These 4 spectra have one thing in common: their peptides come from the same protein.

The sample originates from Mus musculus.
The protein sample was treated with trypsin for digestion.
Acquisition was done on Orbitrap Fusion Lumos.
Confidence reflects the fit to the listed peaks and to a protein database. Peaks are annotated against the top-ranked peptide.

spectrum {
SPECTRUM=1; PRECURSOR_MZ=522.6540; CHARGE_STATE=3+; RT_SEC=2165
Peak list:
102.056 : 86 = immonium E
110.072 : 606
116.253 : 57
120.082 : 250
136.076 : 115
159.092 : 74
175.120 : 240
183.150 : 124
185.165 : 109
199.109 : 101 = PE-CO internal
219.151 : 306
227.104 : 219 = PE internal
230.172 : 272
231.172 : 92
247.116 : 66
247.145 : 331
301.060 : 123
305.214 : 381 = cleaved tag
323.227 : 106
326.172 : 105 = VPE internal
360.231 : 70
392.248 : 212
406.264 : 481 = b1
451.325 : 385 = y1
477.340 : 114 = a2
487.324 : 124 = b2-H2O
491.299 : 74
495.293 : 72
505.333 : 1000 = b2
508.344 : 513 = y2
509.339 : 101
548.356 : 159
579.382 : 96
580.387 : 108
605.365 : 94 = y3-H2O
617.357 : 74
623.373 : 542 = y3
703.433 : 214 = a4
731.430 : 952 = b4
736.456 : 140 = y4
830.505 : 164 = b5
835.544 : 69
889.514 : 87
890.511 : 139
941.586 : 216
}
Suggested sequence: [+304.2071]-TVPEVIDGK[+304.2071]
P(correct): 99%

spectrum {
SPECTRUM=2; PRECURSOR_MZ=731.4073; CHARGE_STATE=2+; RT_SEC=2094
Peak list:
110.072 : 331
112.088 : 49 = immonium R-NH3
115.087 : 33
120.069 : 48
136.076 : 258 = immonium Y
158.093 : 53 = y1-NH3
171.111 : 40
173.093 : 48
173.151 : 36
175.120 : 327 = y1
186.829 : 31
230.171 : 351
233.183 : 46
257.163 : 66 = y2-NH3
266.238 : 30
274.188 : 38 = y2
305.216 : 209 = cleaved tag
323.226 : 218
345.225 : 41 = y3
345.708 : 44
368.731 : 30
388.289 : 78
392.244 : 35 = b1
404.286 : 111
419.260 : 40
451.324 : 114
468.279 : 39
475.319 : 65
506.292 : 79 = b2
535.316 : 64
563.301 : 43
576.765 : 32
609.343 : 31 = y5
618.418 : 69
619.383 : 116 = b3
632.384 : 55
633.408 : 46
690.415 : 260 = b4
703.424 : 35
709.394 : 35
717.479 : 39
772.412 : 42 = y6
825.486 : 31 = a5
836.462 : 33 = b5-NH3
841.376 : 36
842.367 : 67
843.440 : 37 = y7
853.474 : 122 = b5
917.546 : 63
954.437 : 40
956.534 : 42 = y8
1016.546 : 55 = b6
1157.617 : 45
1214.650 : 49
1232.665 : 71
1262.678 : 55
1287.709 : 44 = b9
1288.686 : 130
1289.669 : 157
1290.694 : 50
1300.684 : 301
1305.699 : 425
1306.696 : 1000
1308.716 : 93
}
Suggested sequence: [+304.2071]-SNLAYYTAVR
P(correct): 99%

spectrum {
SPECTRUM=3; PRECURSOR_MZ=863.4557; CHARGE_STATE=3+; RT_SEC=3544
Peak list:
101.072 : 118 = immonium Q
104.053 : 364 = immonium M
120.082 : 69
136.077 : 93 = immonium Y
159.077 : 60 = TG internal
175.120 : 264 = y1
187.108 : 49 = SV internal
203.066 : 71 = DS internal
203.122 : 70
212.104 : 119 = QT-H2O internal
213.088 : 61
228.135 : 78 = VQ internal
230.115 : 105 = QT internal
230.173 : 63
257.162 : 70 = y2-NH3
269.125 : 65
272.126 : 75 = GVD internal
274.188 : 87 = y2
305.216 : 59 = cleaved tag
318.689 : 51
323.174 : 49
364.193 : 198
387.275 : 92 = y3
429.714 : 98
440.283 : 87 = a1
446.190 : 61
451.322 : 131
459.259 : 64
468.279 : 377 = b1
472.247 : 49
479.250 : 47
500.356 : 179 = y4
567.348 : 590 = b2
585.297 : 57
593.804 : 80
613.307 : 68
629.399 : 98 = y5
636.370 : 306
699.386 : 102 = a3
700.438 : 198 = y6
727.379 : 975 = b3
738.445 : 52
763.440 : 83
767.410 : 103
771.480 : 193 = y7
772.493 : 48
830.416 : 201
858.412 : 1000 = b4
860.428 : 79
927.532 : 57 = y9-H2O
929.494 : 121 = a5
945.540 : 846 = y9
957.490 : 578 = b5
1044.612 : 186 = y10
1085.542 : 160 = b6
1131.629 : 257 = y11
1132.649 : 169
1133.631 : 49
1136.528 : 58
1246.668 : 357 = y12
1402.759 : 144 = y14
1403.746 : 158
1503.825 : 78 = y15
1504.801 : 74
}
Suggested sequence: [+304.2071]-YVC[+57.0215]MVQTGVDSVSSAAELIVR
P(correct): 99%

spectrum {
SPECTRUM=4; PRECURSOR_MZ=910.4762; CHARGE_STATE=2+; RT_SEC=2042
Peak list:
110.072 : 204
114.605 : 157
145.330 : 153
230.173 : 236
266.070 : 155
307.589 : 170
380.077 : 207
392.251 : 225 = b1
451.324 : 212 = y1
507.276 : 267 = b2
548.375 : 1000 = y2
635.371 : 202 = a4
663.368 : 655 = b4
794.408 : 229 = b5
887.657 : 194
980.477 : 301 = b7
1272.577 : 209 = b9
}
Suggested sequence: [+304.2071]-SDGVMGEYEPK[+304.2071]
P(correct): 99%

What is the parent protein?
Contactin-3 (Cntn3, Q07409).

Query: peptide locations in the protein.
SDGVMGEYEPK (218-228), YVCMVQTGVDSVSSAAELIVR (575-595), TVPEVIDGK (648-656), SNLAYYTAVR (871-880).

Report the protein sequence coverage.
51 of the 1028 residues, or 5%.